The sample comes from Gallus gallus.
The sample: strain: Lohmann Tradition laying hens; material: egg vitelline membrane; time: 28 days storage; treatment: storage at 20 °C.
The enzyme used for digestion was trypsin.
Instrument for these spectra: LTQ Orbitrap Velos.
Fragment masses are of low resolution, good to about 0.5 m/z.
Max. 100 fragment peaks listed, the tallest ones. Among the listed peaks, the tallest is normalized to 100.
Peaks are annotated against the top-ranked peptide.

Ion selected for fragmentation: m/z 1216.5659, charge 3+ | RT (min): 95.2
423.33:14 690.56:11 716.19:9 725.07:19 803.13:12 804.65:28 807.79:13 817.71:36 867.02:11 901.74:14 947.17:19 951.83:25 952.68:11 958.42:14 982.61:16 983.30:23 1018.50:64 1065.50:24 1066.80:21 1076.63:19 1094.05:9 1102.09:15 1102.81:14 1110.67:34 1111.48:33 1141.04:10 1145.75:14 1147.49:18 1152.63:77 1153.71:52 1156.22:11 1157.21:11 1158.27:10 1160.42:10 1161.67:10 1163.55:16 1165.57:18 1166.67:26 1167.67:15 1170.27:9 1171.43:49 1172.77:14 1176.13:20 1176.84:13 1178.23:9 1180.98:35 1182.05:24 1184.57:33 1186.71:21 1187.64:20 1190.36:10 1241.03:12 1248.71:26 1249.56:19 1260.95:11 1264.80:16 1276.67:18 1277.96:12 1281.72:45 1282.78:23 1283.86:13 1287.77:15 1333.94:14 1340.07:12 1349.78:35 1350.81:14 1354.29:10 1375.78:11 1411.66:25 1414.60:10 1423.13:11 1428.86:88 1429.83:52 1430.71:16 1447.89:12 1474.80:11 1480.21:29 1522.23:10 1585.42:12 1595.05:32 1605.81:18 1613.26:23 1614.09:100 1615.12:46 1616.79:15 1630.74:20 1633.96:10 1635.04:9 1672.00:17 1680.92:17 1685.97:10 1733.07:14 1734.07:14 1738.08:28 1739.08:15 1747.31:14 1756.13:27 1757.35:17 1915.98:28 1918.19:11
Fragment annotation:
mz,ion
423.33,b4
690.56,y6
804.65,y7
807.79,y13++
817.71,b14++
867.02,b15++
947.17,b16++
951.83,y8
952.68,y8 isotope
982.61,b17++
1076.63,b9
1110.67,b19++
1145.75,b10-H2O
1152.63,y10
1153.71,y10 isotope
1163.55,b10
1186.71,y20++
1264.80,y11-NH3
1276.67,b11
1281.72,y11
1282.78,y11 isotope
1333.94,b12
1423.13,b24++
1428.86,y12
1429.83,y12 isotope
1447.89,b13
1474.80,y25++
1614.09,y13
1615.12,y13 isotope
1633.96,b14
1635.04,b14 isotope
1733.07,b15
1734.07,b15 isotope
1756.13,y15 or y30++
1915.98,y16
Likeliest peptide: HGLDNYRGYSLGNWVC[Carbamidomethyl]AAK[Carbamidomethyl]FESNFNTQATNR [90%]
Modified residues: carbamidomethylation on C16 and carbamidomethylation on K19
Precursor error: -0.0 ppm
Share of listed intensity explained: 45%
Cleavages seen: 18 of 30
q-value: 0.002
Measured neutral mass: 3646.676 Da
Order taken from the database: H1-D4, N5-Y6, R7-Y9, S22-N23, T26-R31